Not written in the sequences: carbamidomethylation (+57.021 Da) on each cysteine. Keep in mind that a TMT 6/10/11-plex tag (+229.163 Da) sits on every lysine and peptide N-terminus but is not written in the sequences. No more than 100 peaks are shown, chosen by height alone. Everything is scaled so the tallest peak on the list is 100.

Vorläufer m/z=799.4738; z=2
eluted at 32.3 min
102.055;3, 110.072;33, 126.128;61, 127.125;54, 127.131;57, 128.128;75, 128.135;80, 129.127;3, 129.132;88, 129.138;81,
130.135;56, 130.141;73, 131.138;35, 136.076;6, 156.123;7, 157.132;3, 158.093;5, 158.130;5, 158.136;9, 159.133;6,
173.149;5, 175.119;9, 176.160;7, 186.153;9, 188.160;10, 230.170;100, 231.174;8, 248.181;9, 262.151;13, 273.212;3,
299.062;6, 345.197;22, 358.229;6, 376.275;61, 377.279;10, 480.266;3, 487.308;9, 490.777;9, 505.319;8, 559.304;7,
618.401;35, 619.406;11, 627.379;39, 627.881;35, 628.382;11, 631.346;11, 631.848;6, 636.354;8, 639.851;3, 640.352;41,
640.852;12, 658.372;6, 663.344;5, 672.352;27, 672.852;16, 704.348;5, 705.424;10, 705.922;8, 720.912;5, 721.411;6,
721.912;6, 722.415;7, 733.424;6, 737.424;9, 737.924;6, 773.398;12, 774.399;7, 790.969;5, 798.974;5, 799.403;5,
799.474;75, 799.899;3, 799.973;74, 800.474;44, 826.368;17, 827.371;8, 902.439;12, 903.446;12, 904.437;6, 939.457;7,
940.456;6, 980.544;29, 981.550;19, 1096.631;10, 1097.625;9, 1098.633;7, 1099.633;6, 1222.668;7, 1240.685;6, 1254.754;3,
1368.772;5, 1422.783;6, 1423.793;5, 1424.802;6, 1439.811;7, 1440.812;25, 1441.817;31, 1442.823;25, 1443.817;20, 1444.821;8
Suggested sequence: DYKDLEK
Confidence: very high
PTMs: only the fixed ones
Precursor mass error: -0.1 ppm
Cleavages seen: 5 of 6
Protein: Mitochondrial transcription rescue factor 1 (Mtres1, Q9CQF4)
Location: 131-137
Measured neutral mass: 1596.933 Da
Stretches of unproven order: Y2-K3
Identified fragments: 102.055 imm. E, 126.128 reporter ion, 127.125 reporter ion, 127.131 reporter ion, 128.128 reporter ion, 128.135 reporter ion, 129.127 reporter ion, 129.132 reporter ion, 129.138 reporter ion, 130.135 reporter ion, 130.141 reporter ion, 131.138 reporter ion, 136.076 imm. Y, 230.170 tag ion, 231.174 tag ion 13C, 345.197 b1, 376.275 y1, 377.279 y1 13C, 480.266 a2, 487.308 y2-H2O, 490.777 b4 2+, 505.319 y2, 618.401 y3, 619.406 y3 13C, 627.379 y6 2+, 627.881 y6 2+ 13C, 628.382 y6 2+ 13C2, 636.354 internal YKD, 733.424 y4, 799.474 parent 2+, 799.973 parent 2+ 13C, 800.474 parent 2+ 13C2, 980.544 b4, 981.550 b4 13C, 1222.668 b6

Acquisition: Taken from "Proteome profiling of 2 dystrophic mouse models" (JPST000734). The origin of the sample is Mus musculus. The sample: strain: C57BL/6 background; material: tibialis anterior muscle; health: mixed: healthy and Duchenne muscular dystrophy models; multiplexed genotypes: wild type, mdx, mdx52 (3 mice each); fraction: IEF fraction 56. The protease here was trypsin. Data were collected with HCD fragmentation on Q Exactive.